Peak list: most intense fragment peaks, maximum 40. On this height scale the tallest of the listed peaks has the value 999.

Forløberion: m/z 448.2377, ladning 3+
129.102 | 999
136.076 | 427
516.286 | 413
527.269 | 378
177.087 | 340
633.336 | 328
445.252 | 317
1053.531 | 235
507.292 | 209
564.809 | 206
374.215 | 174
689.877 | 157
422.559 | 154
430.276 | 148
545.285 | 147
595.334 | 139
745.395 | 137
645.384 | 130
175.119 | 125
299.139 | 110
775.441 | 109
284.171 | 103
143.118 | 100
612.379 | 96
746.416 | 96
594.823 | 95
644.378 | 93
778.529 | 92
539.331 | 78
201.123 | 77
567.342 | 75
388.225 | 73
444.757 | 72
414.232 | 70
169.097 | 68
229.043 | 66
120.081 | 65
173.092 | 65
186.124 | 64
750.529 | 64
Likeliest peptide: KKNLQYYDISA
P(correct): 99%
Competing matches: none
Mods: none
Chemical formula: C61H95N15O19
Calculated mass: 1341.6929 Da
Mass error: -1.2 ppm
Intensity explained: 39%
Bonds covered: 6 of 10
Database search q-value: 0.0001
Source protein: GTP-binding nuclear protein Ran (RAN, P62826)
Protein positions: 141-151
Observed mass: 1341.691 Da
Order taken from the database: L4-Q5, Y7-D8, S10-A11
Assignments: {"129.102": "b2^2", "136.076": "Y immonium", "177.087": "y2", "186.124": "b3^2", "388.225": "b6^2", "527.269": "b8^2", "612.379": "b5", "775.441": "b6", "1053.531": "b8"}

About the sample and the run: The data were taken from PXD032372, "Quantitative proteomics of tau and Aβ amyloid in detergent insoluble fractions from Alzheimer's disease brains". Sample organism: Homo sapiens. Experimental condition: material: frontal cortex; clinical group: Alzheimer's disease. Protease used: Lys-N. Acquisition details: instrument Orbitrap Eclipse, fragmentation HCD.